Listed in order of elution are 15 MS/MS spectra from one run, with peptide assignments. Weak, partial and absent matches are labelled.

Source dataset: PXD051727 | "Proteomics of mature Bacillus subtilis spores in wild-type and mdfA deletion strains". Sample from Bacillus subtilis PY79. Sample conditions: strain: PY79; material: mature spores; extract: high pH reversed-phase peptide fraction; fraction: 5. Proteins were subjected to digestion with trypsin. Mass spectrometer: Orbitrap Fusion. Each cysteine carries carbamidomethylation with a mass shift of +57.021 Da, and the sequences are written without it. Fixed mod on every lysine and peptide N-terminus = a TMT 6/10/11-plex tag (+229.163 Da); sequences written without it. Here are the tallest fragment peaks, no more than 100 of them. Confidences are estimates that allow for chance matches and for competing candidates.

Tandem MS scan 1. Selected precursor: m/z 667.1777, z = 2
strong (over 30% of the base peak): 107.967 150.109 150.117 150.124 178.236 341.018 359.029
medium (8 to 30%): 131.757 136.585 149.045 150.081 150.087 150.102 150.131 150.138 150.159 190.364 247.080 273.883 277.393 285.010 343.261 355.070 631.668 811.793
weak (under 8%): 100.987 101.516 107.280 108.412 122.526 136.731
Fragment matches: no ion series assigned
ID: no confident match

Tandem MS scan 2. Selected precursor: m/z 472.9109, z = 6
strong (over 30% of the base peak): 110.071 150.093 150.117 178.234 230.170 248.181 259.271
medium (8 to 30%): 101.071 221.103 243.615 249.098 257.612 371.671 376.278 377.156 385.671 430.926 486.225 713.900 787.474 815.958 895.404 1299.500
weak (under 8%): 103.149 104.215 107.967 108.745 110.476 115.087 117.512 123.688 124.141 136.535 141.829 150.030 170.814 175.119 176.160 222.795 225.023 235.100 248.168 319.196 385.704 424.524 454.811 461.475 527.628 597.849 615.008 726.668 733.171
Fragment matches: no ion series assigned
ID: unknown

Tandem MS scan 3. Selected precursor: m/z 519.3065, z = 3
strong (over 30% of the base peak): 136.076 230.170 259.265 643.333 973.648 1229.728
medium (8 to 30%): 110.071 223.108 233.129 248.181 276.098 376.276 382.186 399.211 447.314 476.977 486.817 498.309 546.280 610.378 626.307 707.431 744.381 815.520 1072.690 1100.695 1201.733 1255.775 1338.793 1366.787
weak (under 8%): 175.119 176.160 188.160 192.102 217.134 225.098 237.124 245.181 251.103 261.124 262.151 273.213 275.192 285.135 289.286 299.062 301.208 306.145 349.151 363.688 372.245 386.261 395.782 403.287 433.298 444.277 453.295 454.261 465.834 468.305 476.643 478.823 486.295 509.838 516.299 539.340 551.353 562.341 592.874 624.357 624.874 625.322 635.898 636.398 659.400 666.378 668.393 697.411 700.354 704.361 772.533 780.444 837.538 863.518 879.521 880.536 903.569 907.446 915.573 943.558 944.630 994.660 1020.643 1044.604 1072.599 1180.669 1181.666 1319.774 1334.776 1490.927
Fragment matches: no ion series assigned
ID: no peptide assigned

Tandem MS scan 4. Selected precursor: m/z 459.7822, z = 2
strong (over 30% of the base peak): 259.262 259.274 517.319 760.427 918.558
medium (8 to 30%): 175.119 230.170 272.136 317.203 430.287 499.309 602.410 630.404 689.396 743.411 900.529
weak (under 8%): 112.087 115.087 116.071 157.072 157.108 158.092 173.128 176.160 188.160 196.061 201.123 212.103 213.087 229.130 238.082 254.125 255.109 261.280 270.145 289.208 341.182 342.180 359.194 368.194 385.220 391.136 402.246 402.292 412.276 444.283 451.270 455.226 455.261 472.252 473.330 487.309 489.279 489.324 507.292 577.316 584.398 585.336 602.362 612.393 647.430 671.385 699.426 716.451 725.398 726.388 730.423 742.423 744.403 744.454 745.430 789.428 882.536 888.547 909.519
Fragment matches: no ion series assigned
ID: unknown

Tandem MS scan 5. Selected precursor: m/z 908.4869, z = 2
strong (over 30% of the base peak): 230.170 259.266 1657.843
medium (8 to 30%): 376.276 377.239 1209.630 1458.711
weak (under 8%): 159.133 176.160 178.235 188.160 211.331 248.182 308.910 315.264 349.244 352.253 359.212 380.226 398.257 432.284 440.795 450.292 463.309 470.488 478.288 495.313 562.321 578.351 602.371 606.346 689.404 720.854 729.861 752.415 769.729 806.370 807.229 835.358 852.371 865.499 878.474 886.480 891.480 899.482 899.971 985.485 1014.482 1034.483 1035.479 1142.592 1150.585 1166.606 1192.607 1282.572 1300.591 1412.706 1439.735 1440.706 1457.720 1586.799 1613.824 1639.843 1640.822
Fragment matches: no ion series assigned
ID: unassigned

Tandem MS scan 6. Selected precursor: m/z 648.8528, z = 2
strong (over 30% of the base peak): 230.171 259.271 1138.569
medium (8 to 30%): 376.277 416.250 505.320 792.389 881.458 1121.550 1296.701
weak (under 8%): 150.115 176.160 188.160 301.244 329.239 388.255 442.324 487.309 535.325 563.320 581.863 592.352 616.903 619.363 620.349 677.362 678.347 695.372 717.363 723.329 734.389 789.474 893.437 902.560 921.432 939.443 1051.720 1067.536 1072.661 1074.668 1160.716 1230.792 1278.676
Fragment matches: 230.17 intact tag; 376.28 y1; 487.31 y2-H2O; 505.32 y2; 535.33 a3; 563.32 b3; 620.35 y3; 677.36 b4; 717.36 y4-NH3; 734.39 y4; 792.39 b5; 921.43 b6; 1296.70 parent
ID: M[Oxidation]SVNDEK, 0.50

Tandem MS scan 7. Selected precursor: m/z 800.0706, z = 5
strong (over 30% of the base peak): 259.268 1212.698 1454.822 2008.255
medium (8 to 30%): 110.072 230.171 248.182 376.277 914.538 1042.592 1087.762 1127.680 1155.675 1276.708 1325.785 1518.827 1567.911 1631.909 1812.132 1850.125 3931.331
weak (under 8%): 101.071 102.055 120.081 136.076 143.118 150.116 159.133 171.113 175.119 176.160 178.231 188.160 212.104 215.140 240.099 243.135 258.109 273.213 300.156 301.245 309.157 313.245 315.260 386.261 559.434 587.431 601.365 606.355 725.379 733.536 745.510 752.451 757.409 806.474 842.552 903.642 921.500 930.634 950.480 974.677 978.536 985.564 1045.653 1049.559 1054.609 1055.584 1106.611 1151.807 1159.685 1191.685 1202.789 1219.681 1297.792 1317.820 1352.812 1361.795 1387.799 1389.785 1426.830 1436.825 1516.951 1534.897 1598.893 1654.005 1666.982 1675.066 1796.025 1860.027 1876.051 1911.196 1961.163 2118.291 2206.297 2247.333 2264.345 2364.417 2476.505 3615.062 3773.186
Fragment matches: no ion series assigned
ID: no reliable match

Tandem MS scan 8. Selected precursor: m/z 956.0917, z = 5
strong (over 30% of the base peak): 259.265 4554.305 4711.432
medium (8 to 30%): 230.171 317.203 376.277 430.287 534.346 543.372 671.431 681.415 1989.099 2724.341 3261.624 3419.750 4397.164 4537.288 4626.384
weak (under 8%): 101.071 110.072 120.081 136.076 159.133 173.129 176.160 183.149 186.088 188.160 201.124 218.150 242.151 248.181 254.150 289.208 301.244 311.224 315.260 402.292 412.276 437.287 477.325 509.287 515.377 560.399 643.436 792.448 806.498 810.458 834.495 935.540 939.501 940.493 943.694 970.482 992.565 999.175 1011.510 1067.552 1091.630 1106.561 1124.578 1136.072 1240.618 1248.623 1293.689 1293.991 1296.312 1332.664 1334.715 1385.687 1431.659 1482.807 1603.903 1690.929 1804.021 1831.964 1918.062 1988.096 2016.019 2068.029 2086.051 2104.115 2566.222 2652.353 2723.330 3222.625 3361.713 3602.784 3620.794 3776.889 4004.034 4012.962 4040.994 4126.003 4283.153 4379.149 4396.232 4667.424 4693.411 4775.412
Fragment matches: no ion series assigned
ID: no confident match

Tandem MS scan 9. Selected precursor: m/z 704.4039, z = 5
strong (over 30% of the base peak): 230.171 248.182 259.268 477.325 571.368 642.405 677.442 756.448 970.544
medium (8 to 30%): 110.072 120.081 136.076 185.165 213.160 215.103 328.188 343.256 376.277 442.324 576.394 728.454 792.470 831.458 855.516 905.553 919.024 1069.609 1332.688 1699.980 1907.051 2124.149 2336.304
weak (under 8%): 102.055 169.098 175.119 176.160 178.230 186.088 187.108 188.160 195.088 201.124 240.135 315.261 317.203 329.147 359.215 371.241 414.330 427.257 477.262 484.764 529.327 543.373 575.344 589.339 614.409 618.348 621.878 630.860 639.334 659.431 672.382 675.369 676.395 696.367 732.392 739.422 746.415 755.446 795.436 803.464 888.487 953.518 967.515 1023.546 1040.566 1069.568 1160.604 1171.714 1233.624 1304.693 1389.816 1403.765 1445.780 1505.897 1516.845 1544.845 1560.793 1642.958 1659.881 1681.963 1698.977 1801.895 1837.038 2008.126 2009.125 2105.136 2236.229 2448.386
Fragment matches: no ion series assigned
ID: no reliable match

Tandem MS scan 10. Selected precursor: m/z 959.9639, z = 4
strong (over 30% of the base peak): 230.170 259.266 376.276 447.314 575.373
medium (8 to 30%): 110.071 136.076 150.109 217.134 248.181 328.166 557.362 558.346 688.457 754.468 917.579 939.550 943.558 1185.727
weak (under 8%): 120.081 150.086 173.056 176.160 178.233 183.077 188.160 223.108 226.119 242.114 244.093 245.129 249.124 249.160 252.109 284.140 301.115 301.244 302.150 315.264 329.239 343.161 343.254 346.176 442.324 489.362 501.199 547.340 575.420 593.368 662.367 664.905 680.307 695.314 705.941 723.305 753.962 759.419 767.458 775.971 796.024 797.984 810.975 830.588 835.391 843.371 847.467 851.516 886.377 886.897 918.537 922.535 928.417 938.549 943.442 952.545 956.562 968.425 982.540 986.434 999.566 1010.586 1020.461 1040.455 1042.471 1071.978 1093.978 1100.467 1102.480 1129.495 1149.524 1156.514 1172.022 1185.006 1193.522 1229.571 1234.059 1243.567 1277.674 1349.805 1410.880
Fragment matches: no ion series assigned
ID: none found

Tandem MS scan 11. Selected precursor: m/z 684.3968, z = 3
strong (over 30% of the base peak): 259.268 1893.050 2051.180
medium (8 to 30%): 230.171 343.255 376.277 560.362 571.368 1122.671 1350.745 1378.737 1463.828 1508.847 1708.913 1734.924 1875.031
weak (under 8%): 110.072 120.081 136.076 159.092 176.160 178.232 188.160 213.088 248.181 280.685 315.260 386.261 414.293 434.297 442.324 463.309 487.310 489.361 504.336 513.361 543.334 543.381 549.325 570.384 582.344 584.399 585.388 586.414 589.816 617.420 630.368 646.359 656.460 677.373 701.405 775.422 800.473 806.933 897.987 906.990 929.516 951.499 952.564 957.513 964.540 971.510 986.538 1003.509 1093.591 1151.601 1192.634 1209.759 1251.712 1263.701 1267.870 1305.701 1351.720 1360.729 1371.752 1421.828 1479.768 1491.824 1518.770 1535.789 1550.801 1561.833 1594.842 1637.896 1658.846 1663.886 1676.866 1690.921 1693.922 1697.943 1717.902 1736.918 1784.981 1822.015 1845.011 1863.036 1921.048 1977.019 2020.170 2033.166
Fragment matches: no ion series assigned
ID: no peptide assigned

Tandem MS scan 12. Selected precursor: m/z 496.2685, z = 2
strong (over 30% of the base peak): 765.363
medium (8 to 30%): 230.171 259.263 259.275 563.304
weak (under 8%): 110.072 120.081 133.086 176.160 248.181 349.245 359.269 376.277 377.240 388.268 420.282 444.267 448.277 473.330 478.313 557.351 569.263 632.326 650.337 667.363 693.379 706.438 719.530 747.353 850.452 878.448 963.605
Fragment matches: no ion series assigned
ID: none found

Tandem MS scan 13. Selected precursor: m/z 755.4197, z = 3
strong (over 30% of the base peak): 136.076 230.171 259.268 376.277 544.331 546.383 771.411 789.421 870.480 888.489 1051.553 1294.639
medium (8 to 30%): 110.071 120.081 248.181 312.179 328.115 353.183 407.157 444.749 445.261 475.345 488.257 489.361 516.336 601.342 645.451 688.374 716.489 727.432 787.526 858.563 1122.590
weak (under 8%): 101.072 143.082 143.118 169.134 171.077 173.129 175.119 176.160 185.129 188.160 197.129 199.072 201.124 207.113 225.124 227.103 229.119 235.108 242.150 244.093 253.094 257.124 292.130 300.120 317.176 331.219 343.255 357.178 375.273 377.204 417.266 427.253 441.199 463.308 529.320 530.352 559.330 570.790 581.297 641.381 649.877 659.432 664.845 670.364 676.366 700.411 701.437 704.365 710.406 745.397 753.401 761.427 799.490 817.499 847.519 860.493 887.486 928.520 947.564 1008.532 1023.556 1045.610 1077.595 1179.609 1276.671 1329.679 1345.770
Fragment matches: no ion series assigned
ID: not identified
Seems to contain ions of: EEISTVYAGDIAAAVGLK (3+), giving 376.28 y1; 488.26 b2; 489.36 y2; 546.38 y3; 601.34 b3; 645.45 y4; 688.37 b4; 716.49 y5; 787.53 y6; 789.42 b5; 858.56 y7; 888.49 b6; 1051.55 b7; 1122.59 b8; 1179.61 b9; 1294.64 b10

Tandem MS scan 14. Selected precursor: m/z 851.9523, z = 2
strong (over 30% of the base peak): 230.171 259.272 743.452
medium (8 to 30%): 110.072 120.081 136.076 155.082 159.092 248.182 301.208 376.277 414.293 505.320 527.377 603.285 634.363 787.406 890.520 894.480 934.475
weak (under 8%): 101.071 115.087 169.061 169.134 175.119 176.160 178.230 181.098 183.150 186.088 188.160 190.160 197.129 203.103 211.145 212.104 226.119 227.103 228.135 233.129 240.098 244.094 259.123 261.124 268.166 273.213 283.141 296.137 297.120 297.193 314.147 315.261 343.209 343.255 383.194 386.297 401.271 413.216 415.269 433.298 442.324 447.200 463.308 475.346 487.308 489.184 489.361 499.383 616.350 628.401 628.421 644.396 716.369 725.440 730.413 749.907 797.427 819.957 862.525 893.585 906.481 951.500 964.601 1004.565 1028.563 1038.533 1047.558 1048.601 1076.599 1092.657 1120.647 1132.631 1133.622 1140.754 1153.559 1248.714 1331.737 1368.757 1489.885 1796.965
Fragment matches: no ion series assigned
ID: none found

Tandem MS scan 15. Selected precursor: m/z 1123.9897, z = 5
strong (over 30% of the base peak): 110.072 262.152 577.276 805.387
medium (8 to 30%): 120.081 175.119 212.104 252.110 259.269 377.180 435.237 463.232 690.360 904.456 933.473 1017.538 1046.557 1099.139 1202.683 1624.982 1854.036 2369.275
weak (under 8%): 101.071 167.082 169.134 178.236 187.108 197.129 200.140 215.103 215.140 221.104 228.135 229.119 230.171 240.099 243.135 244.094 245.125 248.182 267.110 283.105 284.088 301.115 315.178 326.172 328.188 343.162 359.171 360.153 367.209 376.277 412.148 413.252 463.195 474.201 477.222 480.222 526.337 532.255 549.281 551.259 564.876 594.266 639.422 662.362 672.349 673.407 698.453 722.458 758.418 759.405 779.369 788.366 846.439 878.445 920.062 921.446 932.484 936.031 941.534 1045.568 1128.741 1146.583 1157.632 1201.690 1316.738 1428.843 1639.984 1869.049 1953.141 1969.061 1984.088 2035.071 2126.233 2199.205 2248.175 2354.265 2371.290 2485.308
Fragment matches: no ion series assigned
ID: none found